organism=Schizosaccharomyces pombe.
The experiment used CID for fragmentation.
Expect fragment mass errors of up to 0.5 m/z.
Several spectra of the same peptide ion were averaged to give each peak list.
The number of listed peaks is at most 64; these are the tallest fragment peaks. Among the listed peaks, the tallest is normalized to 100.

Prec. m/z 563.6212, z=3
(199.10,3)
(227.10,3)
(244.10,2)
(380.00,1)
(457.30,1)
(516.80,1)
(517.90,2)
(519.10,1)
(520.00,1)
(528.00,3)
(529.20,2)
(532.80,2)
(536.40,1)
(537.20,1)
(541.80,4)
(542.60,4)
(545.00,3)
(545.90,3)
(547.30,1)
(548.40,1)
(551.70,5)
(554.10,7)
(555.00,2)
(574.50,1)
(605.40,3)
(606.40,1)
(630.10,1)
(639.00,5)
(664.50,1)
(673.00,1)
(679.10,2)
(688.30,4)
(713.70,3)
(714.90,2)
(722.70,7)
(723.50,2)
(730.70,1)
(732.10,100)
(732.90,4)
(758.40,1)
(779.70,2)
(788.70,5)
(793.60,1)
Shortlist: {"IISVELFEGSHSNEK": "confident"}
Formula: C74H117N19O26 | Cleavages seen: 4 of 14
Labelled peaks: a2 at 199.10, b2 at 227.10, y11 2+ at 639.00, y12 2+ at 688.30, y13 2+ at 732.10, y14 2+ at 788.70